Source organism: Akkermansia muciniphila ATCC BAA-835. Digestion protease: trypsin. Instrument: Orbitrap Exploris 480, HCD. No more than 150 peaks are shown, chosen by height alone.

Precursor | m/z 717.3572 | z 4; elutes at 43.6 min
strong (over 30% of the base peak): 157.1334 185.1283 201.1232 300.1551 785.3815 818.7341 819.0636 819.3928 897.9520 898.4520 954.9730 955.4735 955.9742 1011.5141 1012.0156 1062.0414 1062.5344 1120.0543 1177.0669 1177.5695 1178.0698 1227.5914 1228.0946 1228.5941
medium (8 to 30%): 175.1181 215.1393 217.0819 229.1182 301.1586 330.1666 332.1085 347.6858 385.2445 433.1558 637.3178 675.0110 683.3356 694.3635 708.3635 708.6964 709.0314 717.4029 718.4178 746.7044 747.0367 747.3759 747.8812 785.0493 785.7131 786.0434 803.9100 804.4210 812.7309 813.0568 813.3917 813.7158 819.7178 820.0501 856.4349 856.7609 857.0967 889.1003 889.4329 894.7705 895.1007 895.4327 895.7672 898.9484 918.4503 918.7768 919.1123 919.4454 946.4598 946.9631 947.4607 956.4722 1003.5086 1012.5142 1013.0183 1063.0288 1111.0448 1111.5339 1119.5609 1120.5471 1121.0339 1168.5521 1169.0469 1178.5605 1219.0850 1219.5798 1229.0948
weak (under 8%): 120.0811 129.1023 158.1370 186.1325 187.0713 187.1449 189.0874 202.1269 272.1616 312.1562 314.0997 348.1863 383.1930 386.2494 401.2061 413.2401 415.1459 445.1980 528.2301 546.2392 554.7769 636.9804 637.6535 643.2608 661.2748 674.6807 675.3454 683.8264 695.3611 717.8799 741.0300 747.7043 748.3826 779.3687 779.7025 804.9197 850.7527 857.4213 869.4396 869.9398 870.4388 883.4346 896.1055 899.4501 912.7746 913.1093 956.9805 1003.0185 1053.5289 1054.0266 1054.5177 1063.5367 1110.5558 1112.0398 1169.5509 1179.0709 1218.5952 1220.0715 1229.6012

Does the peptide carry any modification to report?
No modifications to list.

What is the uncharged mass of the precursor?
That works out to 2865.400 Da: (m/z − 1.00728) × 4.

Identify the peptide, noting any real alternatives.
IADITDDTLNGMIKQEWLDSFRER (0.99)

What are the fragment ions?
* 175.1181 = y1
* 694.3635 = y5
* 347.6858 = y5++
* 554.7769 = y8++
* 683.3356 = y10++
* 803.9100 = y12++
* 869.4396 = y13++
* 897.9520 = y14++
* 954.9730 = y15++
* 636.9804 = y15+++
* 1011.5141 = y16++
* 674.6807 = y16+++
* 1062.0414 = y17++
* 708.3635 = y17+++
* 1119.5609 = y18++
* 746.7044 = y18+++
* 1177.0669 = y19++
* 785.0493 = y19+++
* 1227.5914 = y20++
* 818.7341 = y20+++
* 856.4349 = y21+++
* 894.7705 = y22+++
* 918.4503 = y23+++
* 185.1283 = b2
* 300.1551 = b3
* 413.2401 = b4
* 946.4598 = y15-NH3++
* 1053.5289 = y17-NH3++
* 1110.5558 = y18-H2O++
* 1111.0448 = y18-NH3++
* 1168.5521 = y19-NH3++
* 1218.5952 = y20-H2O++
* 1219.0850 = y20-NH3++
* 157.1334 = a2
* 272.1616 = a3
* 385.2445 = a4
* 187.0713 = internal-AD
* 187.1449 = internal-IT-CO
* 189.0874 = internal-TD-CO
* 201.1232 = internal-DI-CO
* 215.1393 = internal-IT
* 217.0819 = internal-TD
* 229.1182 = internal-DI
* 312.1562 = internal-DIT-H2O
* 314.0997 = internal-TDD-H2O
* 330.1666 = internal-DIT
* 332.1085 = internal-TDD
* 401.2061 = internal-ADIT
* 433.1558 = internal-TDDT
* 120.0811 = imm. F
* 158.1370 = a2 isotope
* 186.1325 = b2 isotope
* 202.1269 = internal-DI-CO isotope
* 301.1586 = b3 isotope
* 348.1863 = y5++ isotope
* 386.2494 = a4 isotope
* 637.3178 = y15+++ isotope
* 637.6535 = y15+++ 2nd isotope
* 675.0110 = y16+++ isotope
* 675.3454 = y16+++ 2nd isotope
* 695.3611 = y5 isotope
* 708.6964 = y17+++ isotope
* 709.0314 = y17+++ 2nd isotope
* 747.0367 = y18+++ isotope
* 747.3759 = y18+++ 2nd isotope
* 747.7043 = y18+++ 3rd isotope
* 785.3815 = y19+++ isotope
* 785.7131 = y19+++ 2nd isotope
* 786.0434 = y19+++ 3rd isotope
* 819.0636 = y20+++ isotope
* 819.3928 = y20+++ 2nd isotope
* 869.9398 = y13++ isotope
* 870.4388 = y13++ 2nd isotope
* 895.1007 = y22+++ isotope
* 895.4327 = y22+++ 2nd isotope
* 895.7672 = y22+++ 3rd isotope
* 898.4520 = y14++ isotope
* 898.9484 = y14++ 2nd isotope
* 899.4501 = y14++ 3rd isotope
* 918.7768 = y23+++ isotope
* 919.1123 = y23+++ 2nd isotope
* 919.4454 = y23+++ 3rd isotope
* 946.9631 = y15-NH3++ isotope
* 947.4607 = y15-NH3++ 2nd isotope
* 955.4735 = y15++ isotope
* 955.9742 = y15++ 2nd isotope
* 956.4722 = y15++ 3rd isotope
* 1012.0156 = y16++ isotope
* 1012.5142 = y16++ 2nd isotope
* 1013.0183 = y16++ 3rd isotope
* 1054.0266 = y17-NH3++ isotope
* 1062.5344 = y17++ isotope
* 1063.0288 = y17++ 2nd isotope
* 1063.5367 = y17++ 3rd isotope
* 1120.0543 = y18++ isotope
* 1120.5471 = y18++ 2nd isotope
* 1169.0469 = y19-NH3++ isotope
* 1169.5509 = y19-NH3++ 2nd isotope
* 1177.5695 = y19++ isotope
* 1178.0698 = y19++ 2nd isotope
* 1219.5798 = y20-NH3++ isotope
* 1220.0715 = y20-NH3++ 2nd isotope
* 1228.0946 = y20++ isotope
* 1228.5941 = y20++ 2nd isotope
* 1229.0948 = y20++ 3rd isotope

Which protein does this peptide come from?
Pyruvate flavodoxin/ferredoxin oxidoreductase domain protein (Amuc_0799, B2UQ98), residues 187 to 210.

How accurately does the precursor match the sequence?
The calculated m/z comes out at 717.3565, for an error of +1.0 ppm.

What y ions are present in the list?
y1, y5, y8, y10, y12, y13, y14, y15, y16, y17, y18, y19, y20, y21, y22 and y23.

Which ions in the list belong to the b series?
b2, b3 and b4.